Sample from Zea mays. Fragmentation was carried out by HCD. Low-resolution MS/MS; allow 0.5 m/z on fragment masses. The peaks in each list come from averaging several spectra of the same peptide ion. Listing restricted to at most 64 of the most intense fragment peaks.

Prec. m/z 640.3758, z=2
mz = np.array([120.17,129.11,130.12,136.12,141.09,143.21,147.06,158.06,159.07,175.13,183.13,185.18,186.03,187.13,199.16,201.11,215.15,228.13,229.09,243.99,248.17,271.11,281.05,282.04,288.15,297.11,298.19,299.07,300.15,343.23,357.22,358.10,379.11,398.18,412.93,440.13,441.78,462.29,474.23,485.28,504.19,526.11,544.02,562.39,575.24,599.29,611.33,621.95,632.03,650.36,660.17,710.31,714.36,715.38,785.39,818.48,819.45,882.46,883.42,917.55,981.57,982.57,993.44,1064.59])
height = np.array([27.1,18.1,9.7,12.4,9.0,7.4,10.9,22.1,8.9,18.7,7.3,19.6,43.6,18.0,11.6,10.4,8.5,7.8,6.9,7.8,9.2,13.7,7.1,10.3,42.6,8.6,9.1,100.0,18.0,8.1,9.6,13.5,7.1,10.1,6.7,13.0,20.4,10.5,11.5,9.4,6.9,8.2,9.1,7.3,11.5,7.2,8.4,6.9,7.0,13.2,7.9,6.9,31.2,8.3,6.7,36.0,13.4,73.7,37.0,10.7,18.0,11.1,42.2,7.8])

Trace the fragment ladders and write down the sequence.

Precursor (2+) at m/z 640.3758: neutral mass 1278.737 Da.

y ladder as read from the C-terminus, with water plus a proton (19.018) as the base:
y1 147.06: +128.04 = K/Q
y2 243.99: +96.93 = P
y3 357.22: +113.23 = L/I
y4 504.19: +146.97 = perhaps F, or M(+15.99)
y6 714.36: +210.17 = possibly L/I + P
y7 785.39: +71.03 = A
y8 882.46: +97.07 = P
y9 981.57: +99.11 = V
Spacing between the final y ion and MH+: 298.17 = a stretch that the mass alone does not identify

The b series goes from the N-terminus, and its starting value is a proton (1.007):
b2 186.03: +185.02 = possibly A + N, or G + K/Q
b3 299.07: +113.04 = L/I
b4 398.18: +99.11 = V

Result: [185.02 Da]LVPA[210.17 Da][146.97 Da]LP(K/Q), incomplete where a mass is shown. Read L as L or I.

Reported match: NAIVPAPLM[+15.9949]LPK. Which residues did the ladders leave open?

Gap 185.02 -> NA (185.080)
Gap 210.17 -> PL (210.137)
Gap 146.97 -> M[+15.9949] (147.035)
Peptide mass: 1278.737 Da (calculated).

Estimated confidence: almost certain
Peak identities: 147.06 (y1), 243.99 (y2), 357.22 (y3), 504.19 (y4), 714.36 (y6), 785.39 (y7), 882.46 (y8), 441.78 (y8²⁺), 981.57 (y9), 186.03 (b2), 299.07 (b3), 398.18 (b4), 129.11 (y1-H2O), 599.29 (y5-H2O), 281.05 (b3-H2O), 282.04 (b3-NH3), 158.06 (a2), 271.11 (a3), 715.38 (y6+i), 883.42 (y8+i), 982.57 (y9+i)